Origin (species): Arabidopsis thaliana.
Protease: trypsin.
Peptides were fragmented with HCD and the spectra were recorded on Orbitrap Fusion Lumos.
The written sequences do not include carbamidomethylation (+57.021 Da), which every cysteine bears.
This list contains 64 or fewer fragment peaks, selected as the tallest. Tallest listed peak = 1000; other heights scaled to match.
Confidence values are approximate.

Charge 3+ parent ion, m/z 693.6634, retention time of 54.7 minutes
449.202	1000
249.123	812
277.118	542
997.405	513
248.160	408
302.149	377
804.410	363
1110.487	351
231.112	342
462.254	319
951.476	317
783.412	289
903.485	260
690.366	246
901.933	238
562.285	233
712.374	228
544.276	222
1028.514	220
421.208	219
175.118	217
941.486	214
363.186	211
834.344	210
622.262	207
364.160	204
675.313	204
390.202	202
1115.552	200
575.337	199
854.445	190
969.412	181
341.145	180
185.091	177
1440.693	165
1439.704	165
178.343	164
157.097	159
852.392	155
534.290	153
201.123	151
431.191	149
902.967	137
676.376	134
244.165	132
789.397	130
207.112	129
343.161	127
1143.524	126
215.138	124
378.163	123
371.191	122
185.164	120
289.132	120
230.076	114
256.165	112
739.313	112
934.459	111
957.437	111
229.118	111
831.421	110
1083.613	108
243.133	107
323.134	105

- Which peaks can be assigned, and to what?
  y2 (248.160); y3 (363.186); y4 (462.254); y5 (575.337); y6 (690.366); y7 (804.410); y8 (951.476); y12 (1439.704); y15 2+ (901.933); b2 (277.118); b5-H2O (622.262); b7-H2O (834.344); b8-H2O (997.405); b9-H2O (1110.487); a2 (249.123); NDI internal (343.161); PEH internal (364.160)

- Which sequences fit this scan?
  1. EFPEHPDYLFNDIVDTK [very high]